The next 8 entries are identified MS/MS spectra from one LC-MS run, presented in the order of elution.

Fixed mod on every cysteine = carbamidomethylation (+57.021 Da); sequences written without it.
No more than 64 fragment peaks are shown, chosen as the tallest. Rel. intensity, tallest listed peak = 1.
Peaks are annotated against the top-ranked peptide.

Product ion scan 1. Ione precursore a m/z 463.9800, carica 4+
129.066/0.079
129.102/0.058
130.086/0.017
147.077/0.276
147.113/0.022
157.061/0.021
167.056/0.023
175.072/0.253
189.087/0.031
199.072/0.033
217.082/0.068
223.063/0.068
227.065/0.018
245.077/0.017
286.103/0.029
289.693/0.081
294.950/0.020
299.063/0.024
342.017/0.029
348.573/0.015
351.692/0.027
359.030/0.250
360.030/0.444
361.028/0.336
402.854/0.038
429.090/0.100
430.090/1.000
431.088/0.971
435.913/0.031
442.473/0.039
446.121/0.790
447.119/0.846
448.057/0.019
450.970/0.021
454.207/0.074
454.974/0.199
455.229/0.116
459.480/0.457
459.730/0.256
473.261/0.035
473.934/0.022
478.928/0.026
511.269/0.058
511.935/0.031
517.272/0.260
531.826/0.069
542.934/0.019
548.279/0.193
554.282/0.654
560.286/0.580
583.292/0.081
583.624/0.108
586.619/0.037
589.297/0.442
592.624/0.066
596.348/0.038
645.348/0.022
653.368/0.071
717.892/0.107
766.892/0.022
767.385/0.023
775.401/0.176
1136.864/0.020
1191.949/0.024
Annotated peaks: 147.113 y1 | 289.693 y4^2+ | 531.826 y8^2+ | 596.348 y9^2+ | 653.368 y10^2+ | 435.913 y10^3+ | 717.892 y11^2+ | 478.928 y11^3+ | 775.401 y12^2+ | 517.272 y12^3+ | 560.286 y13^3+ | 589.297 y14^3+ | 175.072 b2 | 129.102 y1-H2O | 130.086 y1-NH3 | 766.892 y12-NH3^2+ | 157.061 b2-H2O | 286.103 b3-H2O | 147.077 a2 | 459.480 prec-H2O^4+ | 459.730 prec-NH3^4+
Ranking:
#1 SSEDENENKIEFRKK (0.99)
PTMs: none | Molecular formula: C77H125N23O30 | Cleavages seen: 9 of 14 | Protein match: BTB/POZ domain-containing protein KCTD3 (KCTD3, Q9Y597) | Residues: 742-756

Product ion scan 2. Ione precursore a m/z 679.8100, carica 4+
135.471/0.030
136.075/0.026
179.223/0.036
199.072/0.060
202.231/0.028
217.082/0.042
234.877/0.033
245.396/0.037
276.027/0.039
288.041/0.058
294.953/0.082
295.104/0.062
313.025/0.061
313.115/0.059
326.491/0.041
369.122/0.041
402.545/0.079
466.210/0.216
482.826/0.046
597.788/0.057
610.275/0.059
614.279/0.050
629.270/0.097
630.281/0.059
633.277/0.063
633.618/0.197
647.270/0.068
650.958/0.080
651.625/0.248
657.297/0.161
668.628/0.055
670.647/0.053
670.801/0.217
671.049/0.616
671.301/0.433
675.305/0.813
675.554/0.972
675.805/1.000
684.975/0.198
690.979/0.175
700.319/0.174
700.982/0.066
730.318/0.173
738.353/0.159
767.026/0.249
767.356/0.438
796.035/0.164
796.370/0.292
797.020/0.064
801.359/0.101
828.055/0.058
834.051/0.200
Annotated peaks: 466.210 y4 | 629.270 y5 | 730.318 y6 | 801.359 y7 | 670.801 y12^2+ | 700.319 y18^3+ | 767.026 y20^3+ | 796.035 y21^3+ | 834.051 y22^3+ | 217.082 b2 | 199.072 b2-H2O | 313.115 b3-H2O | 675.305 prec-H2O^4+ | 675.554 prec-NH3^4+ | 136.075 imm(Y) | 675.805 prec-NH3^4+ isotope | 767.356 y20^3+ isotope | 796.370 y21^3+ isotope
Ranking:
#1 ESNSSLQLQHHDTTHEAATYGSM[Oxidation]R (0.90)
PTMs: oxidation on M23 | Molecular formula: C110H170N36O43S | Cleavages seen: 9 of 23 | Protein match: BTB/POZ domain-containing protein KCTD3 (KCTD3, Q9Y597) | Residues: 625-648

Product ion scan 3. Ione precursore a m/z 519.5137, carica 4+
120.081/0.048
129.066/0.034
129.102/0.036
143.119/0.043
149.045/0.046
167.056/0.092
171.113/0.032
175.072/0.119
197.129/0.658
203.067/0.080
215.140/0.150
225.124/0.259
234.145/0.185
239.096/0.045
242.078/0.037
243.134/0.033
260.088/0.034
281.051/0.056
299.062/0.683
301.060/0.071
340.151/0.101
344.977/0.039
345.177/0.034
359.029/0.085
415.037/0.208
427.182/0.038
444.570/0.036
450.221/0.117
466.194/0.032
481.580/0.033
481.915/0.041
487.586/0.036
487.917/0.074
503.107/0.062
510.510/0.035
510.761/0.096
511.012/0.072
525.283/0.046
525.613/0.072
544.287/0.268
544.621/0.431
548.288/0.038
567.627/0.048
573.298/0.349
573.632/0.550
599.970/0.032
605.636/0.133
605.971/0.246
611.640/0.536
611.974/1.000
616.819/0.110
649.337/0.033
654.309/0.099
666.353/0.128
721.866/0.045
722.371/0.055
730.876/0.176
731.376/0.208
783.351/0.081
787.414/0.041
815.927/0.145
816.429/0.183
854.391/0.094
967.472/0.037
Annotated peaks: 234.145 y2 | 450.221 y4 | 654.309 y6 | 783.351 y7 | 854.391 y8 | 967.472 y9 | 548.288 y10^2+ | 616.819 y11^2+ | 666.353 y12^2+ | 444.570 y12^3+ | 730.876 y13^2+ | 487.586 y13^3+ | 787.414 y14^2+ | 525.283 y14^3+ | 815.927 y15^2+ | 544.287 y15^3+ | 573.298 y16^3+ | 611.640 y17^3+ | 649.337 y18^3+ | 243.134 b2 | 129.102 y1-H2O | 345.177 y3-H2O | 721.866 y13-H2O^2+ | 225.124 b2-H2O | 340.151 b3-H2O | 427.182 b4-H2O | 215.140 a2 | 242.078 internal-DSG-H2O | 260.088 internal-DSG | 120.081 imm(F) | 525.613 y14^3+ isotope | 544.621 y15^3+ isotope | 573.632 y16^3+ isotope | 611.974 y17^3+ isotope | 722.371 y13-H2O^2+ isotope | 731.376 y13^2+ isotope | 816.429 y15^2+ isotope
Ranking:
#1 ELDSGLEVHKIAEGFSESK (0.99)
PTMs: none | Molecular formula: C90H143N23O33 | Cleavages seen: 15 of 18 | Protein match: BTB/POZ domain-containing protein KCTD3 (KCTD3, Q9Y597) | Residues: 721-739

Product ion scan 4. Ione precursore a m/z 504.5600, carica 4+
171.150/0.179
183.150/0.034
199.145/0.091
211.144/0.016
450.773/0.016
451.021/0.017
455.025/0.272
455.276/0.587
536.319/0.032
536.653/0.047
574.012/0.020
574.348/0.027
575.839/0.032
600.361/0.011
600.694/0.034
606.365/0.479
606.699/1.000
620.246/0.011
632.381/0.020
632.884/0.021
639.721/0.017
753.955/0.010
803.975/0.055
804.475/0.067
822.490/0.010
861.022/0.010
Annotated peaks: 575.839 y10^2+ | 632.381 y11^2+ | 803.975 y14^2+ | 536.319 y14^3+ | 574.012 y15^3+ | 606.365 y16^3+ | 455.025 y16^4+ | 199.145 b2 | 171.150 a2 | 455.276 y16^4+ isotope | 536.653 y14^3+ isotope | 574.348 y15^3+ isotope | 606.699 y16^3+ isotope | 632.884 y11^2+ isotope | 804.475 y14^2+ isotope
Ranking:
#1 VVPITNKLFVRLSSTGKR (0.90)
PTMs: none | Molecular formula: C91H159N27O24 | Cleavages seen: 5 of 17 | Protein match: BTB/POZ domain-containing protein KCTD3 (KCTD3, Q9Y597) | Residues: 504-521

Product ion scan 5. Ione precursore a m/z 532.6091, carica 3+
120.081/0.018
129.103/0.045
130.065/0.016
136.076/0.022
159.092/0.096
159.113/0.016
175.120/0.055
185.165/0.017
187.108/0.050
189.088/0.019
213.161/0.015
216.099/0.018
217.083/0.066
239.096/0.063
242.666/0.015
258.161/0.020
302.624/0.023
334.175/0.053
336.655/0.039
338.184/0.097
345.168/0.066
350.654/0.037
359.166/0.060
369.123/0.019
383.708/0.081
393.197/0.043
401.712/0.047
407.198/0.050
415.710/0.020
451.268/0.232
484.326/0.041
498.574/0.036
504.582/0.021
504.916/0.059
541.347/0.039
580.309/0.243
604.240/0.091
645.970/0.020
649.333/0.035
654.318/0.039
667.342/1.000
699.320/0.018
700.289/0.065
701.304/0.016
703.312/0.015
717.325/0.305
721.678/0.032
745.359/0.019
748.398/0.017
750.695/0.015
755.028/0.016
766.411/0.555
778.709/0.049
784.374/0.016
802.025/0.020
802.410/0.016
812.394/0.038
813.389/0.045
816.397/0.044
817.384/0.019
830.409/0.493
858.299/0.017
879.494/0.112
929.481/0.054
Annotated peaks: 175.120 y1 | 338.184 y2 | 451.268 y3 | 580.309 y4 | 667.342 y5 | 334.175 y5^2+ | 766.411 y6 | 383.708 y6^2+ | 879.494 y7 | 604.240 b5 | 302.624 b5^2+ | 717.325 b6 | 359.166 b6^2+ | 830.409 b7 | 415.710 b7^2+ | 929.481 b8 | 649.333 y5-H2O | 748.398 y6-H2O | 699.320 b6-H2O | 350.654 b6-NH3^2+ | 812.394 b7-H2O | 813.389 b7-NH3 | 407.198 b7-NH3^2+ | 802.410 a7 | 159.113 internal-VS-CO | 185.165 internal-LV-CO | 187.108 internal-VS | 189.088 internal-SE-CO | 213.161 internal-LV | 217.083 internal-SE | 136.076 imm(Y)
Ranking:
#1 MKDNDLLVSELYR (0.98)
PTMs: none | Molecular formula: C69H114N18O23S | Cleavages seen: 8 of 12 | Protein match: SH3KBP1-binding protein 1 (SHKBP1, Q8TBC3) | Residues: 358-370

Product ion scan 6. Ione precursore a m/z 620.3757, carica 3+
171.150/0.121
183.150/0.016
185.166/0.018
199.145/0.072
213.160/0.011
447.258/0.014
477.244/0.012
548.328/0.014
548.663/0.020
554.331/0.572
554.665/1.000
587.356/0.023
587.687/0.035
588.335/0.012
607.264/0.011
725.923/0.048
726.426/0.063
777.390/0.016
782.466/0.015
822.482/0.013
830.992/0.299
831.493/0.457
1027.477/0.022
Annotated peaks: 554.331 y10^2+ | 725.923 y13^2+ | 782.466 y14^2+ | 830.992 y15^2+ | 587.356 y16^3+ | 199.145 b2 | 822.482 y15-NH3^2+ | 171.150 a2 | 587.687 y16^3+ isotope | 726.426 y13^2+ isotope | 831.493 y15^2+ isotope
Ranking:
#1 VVPITNKLFVRLSSTGK (0.90)
PTMs: none | Molecular formula: C85H147N23O23 | Cleavages seen: 5 of 16 | Protein match: BTB/POZ domain-containing protein KCTD3 (KCTD3, Q9Y597) | Residues: 504-520

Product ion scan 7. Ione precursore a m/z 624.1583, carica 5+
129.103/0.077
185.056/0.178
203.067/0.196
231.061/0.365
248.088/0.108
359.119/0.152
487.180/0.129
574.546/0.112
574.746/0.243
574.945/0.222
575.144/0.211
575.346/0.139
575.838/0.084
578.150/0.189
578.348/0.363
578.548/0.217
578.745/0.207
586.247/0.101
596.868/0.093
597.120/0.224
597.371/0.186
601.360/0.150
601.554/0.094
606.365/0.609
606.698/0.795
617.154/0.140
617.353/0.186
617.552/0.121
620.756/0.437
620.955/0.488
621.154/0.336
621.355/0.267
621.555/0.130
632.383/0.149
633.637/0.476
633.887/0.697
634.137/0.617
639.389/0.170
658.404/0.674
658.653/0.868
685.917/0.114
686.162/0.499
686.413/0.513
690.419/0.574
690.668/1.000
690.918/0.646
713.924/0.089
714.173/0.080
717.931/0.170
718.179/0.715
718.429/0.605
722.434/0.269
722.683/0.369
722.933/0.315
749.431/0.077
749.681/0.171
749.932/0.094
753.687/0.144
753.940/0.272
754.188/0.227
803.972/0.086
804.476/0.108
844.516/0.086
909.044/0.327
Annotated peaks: 575.838 y10^2+ | 632.383 y11^2+ | 803.972 y14^2+ | 909.044 y16^2+ | 606.365 y16^3+ | 639.389 y17^3+ | 844.516 y22^3+ | 578.150 y25^5+ | 231.061 b2 | 359.119 b3 | 487.180 b4 | 586.247 b5 | 203.067 a2 | 620.756 prec-NH3^5+ | 578.348 y25^5+ isotope | 578.548 y25^5+ 2nd isotope | 578.745 y25^5+ 3rd isotope | 606.698 y16^3+ isotope | 620.955 prec-NH3^5+ isotope | 621.154 prec-NH3^5+ 2nd isotope | 621.355 prec-NH3^5+ 3rd isotope | 804.476 y14^2+ isotope
Ranking:
#1 DDQQVFIQKVVPITNKLFVRLSSTGKR (0.90)
PTMs: none | Molecular formula: C140H234N40O40 | Cleavages seen: 9 of 26 | Protein match: BTB/POZ domain-containing protein KCTD3 (KCTD3, Q9Y597) | Residues: 495-521

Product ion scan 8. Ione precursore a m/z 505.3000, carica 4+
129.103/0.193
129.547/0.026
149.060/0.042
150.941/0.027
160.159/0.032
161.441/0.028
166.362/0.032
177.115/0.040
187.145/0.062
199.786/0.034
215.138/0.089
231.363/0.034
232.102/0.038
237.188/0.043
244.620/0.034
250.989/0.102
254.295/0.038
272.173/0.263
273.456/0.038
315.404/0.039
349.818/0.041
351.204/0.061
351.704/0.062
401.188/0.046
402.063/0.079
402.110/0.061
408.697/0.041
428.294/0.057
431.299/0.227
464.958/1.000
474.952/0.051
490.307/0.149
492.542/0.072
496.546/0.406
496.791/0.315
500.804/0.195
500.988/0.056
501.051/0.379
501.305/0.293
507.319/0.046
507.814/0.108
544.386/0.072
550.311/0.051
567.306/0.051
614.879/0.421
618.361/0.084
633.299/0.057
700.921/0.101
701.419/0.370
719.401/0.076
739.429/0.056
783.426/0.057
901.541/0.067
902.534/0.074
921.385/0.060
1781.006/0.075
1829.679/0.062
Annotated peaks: 431.299 y4 | 544.386 y5 | 901.541 y8 | 507.814 y9^2+ | 614.879 y11^2+ | 700.921 y13^2+ | 490.307 b4 | 618.361 b5 | 719.401 b6 | 129.103 y1-H2O | 351.204 b6-H2O^2+ | 500.804 prec-H2O^4+ | 501.051 prec-NH3^4+ | 501.305 prec-NH3^4+ isotope
Ranking:
#1 KTFLQTATLIEDILGVKK (0.90)
PTMs: none | Molecular formula: C93H160N22O27 | Cleavages seen: 8 of 17 | Protein match: Short transient receptor potential channel 4-associated protein (TRPC4AP, Q8TEL6) | Residues: 202-219

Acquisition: Sample origin: Homo sapiens. The protein sample was treated with trypsin for digestion. Tandem mass spectra were obtained by HCD.